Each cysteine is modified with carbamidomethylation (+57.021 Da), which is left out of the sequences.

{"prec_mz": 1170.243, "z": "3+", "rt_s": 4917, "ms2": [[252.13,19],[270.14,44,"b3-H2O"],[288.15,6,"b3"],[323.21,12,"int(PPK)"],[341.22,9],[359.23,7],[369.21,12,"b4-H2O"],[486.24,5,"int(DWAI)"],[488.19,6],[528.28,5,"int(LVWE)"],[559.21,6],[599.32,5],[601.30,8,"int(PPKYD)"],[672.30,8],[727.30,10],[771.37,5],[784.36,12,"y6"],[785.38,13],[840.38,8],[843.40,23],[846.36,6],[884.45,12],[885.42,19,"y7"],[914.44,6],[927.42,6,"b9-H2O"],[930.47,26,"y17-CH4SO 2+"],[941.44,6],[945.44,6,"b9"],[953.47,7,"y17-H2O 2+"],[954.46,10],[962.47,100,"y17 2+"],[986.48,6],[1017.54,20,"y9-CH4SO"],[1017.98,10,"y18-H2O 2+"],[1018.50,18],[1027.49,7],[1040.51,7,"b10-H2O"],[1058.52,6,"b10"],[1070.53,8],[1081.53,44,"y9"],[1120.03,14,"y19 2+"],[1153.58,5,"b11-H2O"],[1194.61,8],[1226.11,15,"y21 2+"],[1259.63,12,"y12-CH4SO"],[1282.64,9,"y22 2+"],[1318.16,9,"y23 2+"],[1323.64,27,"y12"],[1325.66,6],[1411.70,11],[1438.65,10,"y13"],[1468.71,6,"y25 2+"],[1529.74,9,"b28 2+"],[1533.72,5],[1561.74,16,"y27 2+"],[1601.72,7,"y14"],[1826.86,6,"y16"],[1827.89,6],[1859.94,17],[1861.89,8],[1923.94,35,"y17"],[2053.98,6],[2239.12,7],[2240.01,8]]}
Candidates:
* VTSVGEDWAILVWEPPKYDGGQPVTGYLM[Oxidation]ER 0.99
Molecular formula: C160H238N38O49S
Theoretical neutral mass: 3507.7021 Da
Bonds covered: 16 of 30
From protein: Myosin-binding protein C, fast-type (Mybpc2, Q5XKE0)
Taxon: Mus musculus
Measured neutral mass: 3507.707 Da
Order not fixed by the main ion series: V1-S3, G5-E6, D7-W8, L11-V12, W13-E14, P16-K17, G20-Q22, P23-V24, G26-L28, M29-R31

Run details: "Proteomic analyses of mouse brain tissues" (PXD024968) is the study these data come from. The sample was prepared from Mus musculus. Digestion enzyme: trypsin. Recorded with HCD fragmentation (instrument: Q Exactive HF).